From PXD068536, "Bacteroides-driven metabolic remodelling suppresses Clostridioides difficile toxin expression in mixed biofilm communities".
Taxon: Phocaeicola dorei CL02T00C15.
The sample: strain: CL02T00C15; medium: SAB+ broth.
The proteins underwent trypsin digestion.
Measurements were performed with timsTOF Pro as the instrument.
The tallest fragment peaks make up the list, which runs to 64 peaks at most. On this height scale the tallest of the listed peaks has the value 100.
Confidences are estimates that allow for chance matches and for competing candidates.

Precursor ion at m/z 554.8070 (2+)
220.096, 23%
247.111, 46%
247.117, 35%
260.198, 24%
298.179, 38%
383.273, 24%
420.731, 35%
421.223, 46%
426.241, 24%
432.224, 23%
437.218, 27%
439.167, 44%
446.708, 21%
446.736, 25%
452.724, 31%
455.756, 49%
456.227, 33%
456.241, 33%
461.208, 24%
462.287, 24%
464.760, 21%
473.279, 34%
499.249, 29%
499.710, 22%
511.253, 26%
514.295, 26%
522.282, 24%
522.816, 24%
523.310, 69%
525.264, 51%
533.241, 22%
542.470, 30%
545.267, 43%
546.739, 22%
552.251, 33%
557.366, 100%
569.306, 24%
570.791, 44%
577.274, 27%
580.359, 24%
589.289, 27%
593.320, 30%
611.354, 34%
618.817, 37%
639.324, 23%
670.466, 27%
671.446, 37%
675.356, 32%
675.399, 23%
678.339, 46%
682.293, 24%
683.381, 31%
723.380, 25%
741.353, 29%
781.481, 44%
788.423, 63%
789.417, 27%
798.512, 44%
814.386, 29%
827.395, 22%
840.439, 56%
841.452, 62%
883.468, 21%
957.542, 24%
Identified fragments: y2 = 260.198 | y5 = 557.366 | y7 = 798.512 | y8++ = 473.279 | b3 = 439.167 | b4 = 552.251 | y7-NH3 = 781.481 | y8-NH3++ = 464.760 | b2-CH4SO = 247.111
First choice: YM(+15.99)QIPVTIK
Reliability: 98%
PTMs: oxidation on M2 | Cleavages seen: 5 of 8 | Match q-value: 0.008 | Residues the ladder does not order: P5-T7, I8-K9